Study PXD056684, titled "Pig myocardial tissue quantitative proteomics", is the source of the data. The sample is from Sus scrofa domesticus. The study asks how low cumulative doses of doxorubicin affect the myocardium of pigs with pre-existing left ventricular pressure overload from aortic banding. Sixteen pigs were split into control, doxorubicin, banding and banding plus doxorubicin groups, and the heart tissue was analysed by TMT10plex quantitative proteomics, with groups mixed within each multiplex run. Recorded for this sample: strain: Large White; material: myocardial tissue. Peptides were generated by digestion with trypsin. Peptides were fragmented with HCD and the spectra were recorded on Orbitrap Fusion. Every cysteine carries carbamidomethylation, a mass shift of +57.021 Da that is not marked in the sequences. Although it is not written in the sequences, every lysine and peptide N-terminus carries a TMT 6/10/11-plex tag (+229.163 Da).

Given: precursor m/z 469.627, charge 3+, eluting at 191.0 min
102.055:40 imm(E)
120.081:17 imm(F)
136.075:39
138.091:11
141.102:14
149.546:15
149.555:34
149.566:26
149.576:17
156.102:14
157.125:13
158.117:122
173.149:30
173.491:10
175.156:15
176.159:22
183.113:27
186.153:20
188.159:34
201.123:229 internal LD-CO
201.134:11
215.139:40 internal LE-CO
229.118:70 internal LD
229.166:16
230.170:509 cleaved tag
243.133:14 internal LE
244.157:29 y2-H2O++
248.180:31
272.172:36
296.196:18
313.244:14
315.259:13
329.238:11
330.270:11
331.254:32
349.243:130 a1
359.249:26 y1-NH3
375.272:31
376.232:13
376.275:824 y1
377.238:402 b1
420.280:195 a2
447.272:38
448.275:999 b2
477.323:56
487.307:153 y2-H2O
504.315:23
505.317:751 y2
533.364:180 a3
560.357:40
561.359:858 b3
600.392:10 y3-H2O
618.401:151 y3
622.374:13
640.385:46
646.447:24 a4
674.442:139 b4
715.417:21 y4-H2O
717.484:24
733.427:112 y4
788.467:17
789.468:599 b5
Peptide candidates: {"FALLDLEK": 0.99}
Elemental formula: C61[13C]8H113N11[15N]2O17
Monoisotopic mass: 1405.8586 Da
Matched intensity: 87%
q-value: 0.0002